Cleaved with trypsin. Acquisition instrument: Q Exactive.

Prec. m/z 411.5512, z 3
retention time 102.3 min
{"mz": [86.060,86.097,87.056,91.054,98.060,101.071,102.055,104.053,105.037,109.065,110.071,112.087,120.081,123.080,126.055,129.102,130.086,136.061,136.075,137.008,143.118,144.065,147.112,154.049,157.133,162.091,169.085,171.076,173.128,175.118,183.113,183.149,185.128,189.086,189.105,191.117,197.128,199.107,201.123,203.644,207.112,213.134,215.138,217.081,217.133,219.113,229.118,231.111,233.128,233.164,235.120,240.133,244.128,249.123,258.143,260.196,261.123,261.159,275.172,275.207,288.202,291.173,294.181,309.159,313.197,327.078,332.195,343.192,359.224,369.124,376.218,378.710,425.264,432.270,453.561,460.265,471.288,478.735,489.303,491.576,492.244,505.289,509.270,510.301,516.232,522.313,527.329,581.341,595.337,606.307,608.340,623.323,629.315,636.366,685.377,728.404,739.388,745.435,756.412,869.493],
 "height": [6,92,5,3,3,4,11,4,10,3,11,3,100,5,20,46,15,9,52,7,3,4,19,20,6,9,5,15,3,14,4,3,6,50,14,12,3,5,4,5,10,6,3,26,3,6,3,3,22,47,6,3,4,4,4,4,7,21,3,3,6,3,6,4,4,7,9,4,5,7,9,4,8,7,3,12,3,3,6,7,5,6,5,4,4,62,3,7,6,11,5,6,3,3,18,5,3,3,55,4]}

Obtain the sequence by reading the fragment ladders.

With m/z 411.5512 and charge 3+, the precursor has a neutral mass of 1231.632 Da.

From the C-terminus, the y series, with water plus one proton (19.018) as its origin:
y1 175.118: +156.100 = R
y2 288.202: +113.084 = L/I
y3 425.264: +137.062 = H
y4 522.313: +97.049 = P
y5 685.377: +163.064 = Y
y6 756.412: +71.035 = A
y7 869.493: +113.081 = L/I
MH+ exceeds the last y ion by 363.15, corresponding to residues left unassigned

These singly charged ions give only part of the sequence: [gap 363.15]LAYPHLR. Any L could be I.

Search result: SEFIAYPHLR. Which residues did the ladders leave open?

363.15: SEF, 363.143 by calculation
Peptide mass: 1231.635 Da (calculated).

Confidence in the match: 0.99
Assignments:
120.081 imm. F
86.097 imm. L/I
522.313 y4+
756.412 y6+
136.075 imm. Y
189.086 a2+
233.164 int(FI-CO)
217.081 b2+
233.128 int(YP-CO)
261.159 int(FI)
685.377 y5+
175.118 y1+
102.055 imm. E
110.071 imm. H
332.195 int(FIA)
425.264 y3+
261.123 int(YP)
505.289 y4-NH3+
235.120 int(PH)
213.134 y3++
157.133 int(IA-CO)
185.128 int(IA)
288.202 y2+
343.192 y5++
378.710 y6++
869.493 y7+
112.087 imm. R-NH3
739.388 y6-NH3+